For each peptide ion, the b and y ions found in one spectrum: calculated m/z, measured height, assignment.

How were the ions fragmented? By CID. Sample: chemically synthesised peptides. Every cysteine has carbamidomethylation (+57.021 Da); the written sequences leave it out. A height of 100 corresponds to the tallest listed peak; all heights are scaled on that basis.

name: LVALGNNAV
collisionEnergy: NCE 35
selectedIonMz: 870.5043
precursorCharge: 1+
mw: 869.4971
peakList:
- [284.197, 1, "b3"]
- [397.281, 1, "b4"]
- [417.209, 4, "y4"]
- [454.302, 3, "b5"]
- [474.231, 15, "y5"]
- [568.345, 12, "b6"]
- [587.315, 92, "y6"]
- [658.352, 93, "y7"]
- [682.388, 25, "b7"]
- [753.425, 100, "b8"]

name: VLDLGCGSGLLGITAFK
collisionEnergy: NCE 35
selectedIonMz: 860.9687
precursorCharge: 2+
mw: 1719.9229
peakList:
- [294.181, 13, "y2"]
- [328.187, 24, "b3"]
- [365.218, 16, "y3"]
- [441.271, 8, "b4"]
- [466.266, 81, "y4"]
- [498.292, 10, "b5"]
- [579.350, 11, "y5"]
- [612.326, 4, "y12^2"]
- [636.372, 100, "y6"]
- [640.837, 12, "y13^2"]
- [658.323, 19, "b6"]
- [697.379, 32, "y14^2"]
- [715.344, 8, "b7"]
- [749.456, 52, "y7"]
- [754.893, 31, "y15^2"]
- [802.376, 17, "b8"]
- [811.435, 10, "y16^2"]
- [919.561, 55, "y9"]
- [972.482, 23, "b10"]
- [1006.593, 25, "y10"]
- [1063.615, 65, "y11"]
- [1085.566, 41, "b11"]
- [1142.587, 9, "b12"]
- [1223.645, 38, "y12"]
- [1255.672, 45, "b13"]
- [1280.667, 77, "y13"]
- [1356.719, 11, "b14"]
- [1393.751, 10, "y14"]
- [1427.756, 9, "b15"]
- [1508.778, 9, "y15"]
- [1574.825, 9, "b16"]

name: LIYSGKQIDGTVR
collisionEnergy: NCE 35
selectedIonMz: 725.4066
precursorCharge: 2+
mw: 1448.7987
peakList:
- [227.175, 4, "b2"]
- [274.187, 2, "y2"]
- [331.697, 3, "b6^2"]
- [375.235, 2, "y3"]
- [390.239, 3, "b3"]
- [394.717, 4, "y7^2"]
- [395.727, 1, "b7^2"]
- [432.257, 68, "y4"]
- [452.269, 1, "b8^2"]
- [458.764, 4, "y8^2"]
- [477.271, 4, "b4"]
- [487.275, 7, "y9^2"]
- [509.782, 2, "b9^2"]
- [530.791, 16, "y10^2"]
- [534.292, 5, "b5"]
- [538.293, 1, "b10^2"]
- [547.283, 26, "y5"]
- [612.323, 100, "y11^2"]
- [638.351, 4, "b12^2"]
- [660.367, 31, "y6"]
- [662.387, 7, "b6"]
- [668.865, 13, "y12^2"]
- [788.426, 39, "y7"]
- [790.446, 12, "b7"]
- [903.530, 10, "b8"]
- [916.521, 12, "y8"]
- [973.543, 24, "y9"]
- [1018.557, 45, "b9"]
- [1060.575, 29, "y10"]
- [1176.626, 2, "b11"]
- [1223.638, 20, "y11"]
- [1275.694, 4, "b12"]

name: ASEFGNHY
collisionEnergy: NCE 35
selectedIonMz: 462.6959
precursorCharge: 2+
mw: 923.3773
peakList:
- [159.076, 16, "b2"]
- [182.081, 12, "y1"]
- [288.119, 18, "b3"]
- [319.140, 6, "y2"]
- [383.661, 23, "y6^2"]
- [427.177, 21, "y7^2"]
- [433.183, 12, "y3"]
- [435.187, 30, "b4"]
- [490.204, 79, "y4"]
- [492.209, 5, "b5"]
- [606.252, 2, "b6"]
- [637.273, 100, "y5"]
- [743.311, 6, "b7"]
- [766.315, 55, "y6"]
- [853.348, 6, "y7"]

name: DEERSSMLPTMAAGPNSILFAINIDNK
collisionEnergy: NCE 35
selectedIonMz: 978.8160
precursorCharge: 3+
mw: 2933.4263
peakList:
- [358.701, 1, "y6^2"]
- [374.119, 1, "b3"]
- [376.183, 15, "y3"]
- [394.219, 2, "y7^2"]
- [489.267, 12, "y4"]
- [524.295, 3, "y9^2"]
- [530.221, 6, "b4"]
- [573.758, 6, "b10^2"]
- [580.837, 5, "y10^2"]
- [603.310, 82, "y5"]
- [617.253, 5, "b5"]
- [624.353, 5, "y11^2"]
- [639.279, 10, "b11^2"]
- [674.797, 24, "b12^2"]
- [681.375, 2, "y12^2"]
- [704.285, 6, "b6"]
- [710.316, 22, "b13^2"]
- [716.394, 48, "y6"]
- [729.901, 51, "y13^2"]
- [738.827, 15, "b14^2"]
- [758.412, 28, "y14^2"]
- [787.431, 57, "y7"]
- [793.930, 22, "y15^2"]
- [829.449, 19, "y16^2"]
- [835.325, 25, "b7"]
- [844.374, 14, "b16^2"]
- [887.890, 13, "b17^2"]
- [894.969, 9, "y17^2"]
- [934.499, 81, "y8"]
- [944.432, 49, "b18^2"]
- [945.493, 24, "y18^2"]
- [948.409, 90, "b8"]
- [994.019, 24, "y19^2"]
- [1000.974, 16, "b19^2"]
- [1045.462, 5, "b9"]
- [1047.583, 89, "y9"]
- [1050.562, 22, "y20^2"]
- [1074.509, 46, "b20^2"]
- [1110.027, 75, "b21^2"]
- [1116.082, 5, "y21^2"]
- [1146.510, 14, "b10"]
- [1159.598, 18, "y22^2"]
- [1160.667, 23, "y10"]
- [1166.569, 100, "b22^2"]
- [1203.114, 10, "y23^2"]
- [1223.591, 17, "b23^2"]
- [1247.699, 14, "y11"]
- [1277.550, 11, "b11"]
- [1280.133, 33, "b24^2"]
- [1281.164, 15, "y24^2"]
- [1337.646, 13, "b25^2"]
- [1345.686, 4, "y25^2"]
- [1348.587, 20, "b12"]
- [1361.742, 9, "y12"]
- [1394.668, 4, "b26^2"]
- [1410.207, 2, "y26^2"]
- [1419.624, 26, "b13"]
- [1458.795, 23, "y13"]
- [1476.646, 27, "b14"]
- [1515.817, 29, "y14"]
- [1573.698, 1, "b15"]
- [1586.854, 8, "y15"]
- [1657.891, 4, "y16"]
- [1774.773, 1, "b17"]

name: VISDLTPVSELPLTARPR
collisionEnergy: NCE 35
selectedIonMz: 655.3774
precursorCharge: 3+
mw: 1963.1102
peakList:
- [213.160, 4, "b2"]
- [415.219, 2, "b4"]
- [528.303, 2, "b5"]
- [629.350, 2, "b6"]
- [668.391, 18, "y12^2"]
- [718.915, 18, "y13^2"]
- [775.457, 6, "y14^2"]
- [832.970, 6, "y15^2"]
- [876.486, 100, "y16^2"]
- [933.028, 2, "y17^2"]

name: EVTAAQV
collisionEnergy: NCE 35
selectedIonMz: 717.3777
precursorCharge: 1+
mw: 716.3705
peakList:
- [229.118, 3, "b2"]
- [246.145, 10, "y2"]
- [317.182, 7, "y3"]
- [330.166, 2, "b3"]
- [388.219, 6, "y4"]
- [401.203, 8, "b4"]
- [472.240, 56, "b5"]
- [489.267, 31, "y5"]
- [600.299, 100, "b6"]

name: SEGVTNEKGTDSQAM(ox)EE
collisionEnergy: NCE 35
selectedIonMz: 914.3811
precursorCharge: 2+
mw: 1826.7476
peakList:
- [277.103, 6, "y2"]
- [373.172, 2, "b4"]
- [424.138, 34, "y3"]
- [474.219, 14, "b5"]
- [495.176, 32, "y4"]
- [502.238, 4, "b10^2"]
- [588.262, 6, "b6"]
- [603.268, 1, "b12^2"]
- [623.234, 18, "y5"]
- [667.297, 3, "b13^2"]
- [677.775, 5, "y12^2"]
- [702.815, 4, "b14^2"]
- [710.266, 44, "y6"]
- [717.305, 12, "b7"]
- [728.299, 2, "y13^2"]
- [776.333, 45, "b15^2"]
- [777.833, 1, "y14^2"]
- [806.344, 1, "y15^2"]
- [825.293, 13, "y7"]
- [840.854, 100, "b16^2"]
- [845.400, 8, "b8"]
- [870.865, 5, "y16^2"]
- [926.341, 1, "y8"]
- [983.362, 4, "y9"]
- [1003.469, 13, "b10"]
- [1111.457, 5, "y10"]
- [1118.496, 61, "b11"]
- [1205.528, 21, "b12"]
- [1240.500, 2, "y11"]
- [1333.587, 52, "b13"]
- [1354.543, 78, "y12"]
- [1404.624, 50, "b14"]
- [1551.659, 15, "b15"]

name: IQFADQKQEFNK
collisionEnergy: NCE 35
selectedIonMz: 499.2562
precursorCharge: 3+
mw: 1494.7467
peakList:
- [242.150, 11, "b2"]
- [389.218, 2, "b3"]
- [461.243, 12, "y7^2"]
- [554.275, 6, "y9^2"]
- [575.282, 6, "b5"]
- [627.809, 100, "y10^2"]
- [691.839, 12, "y11^2"]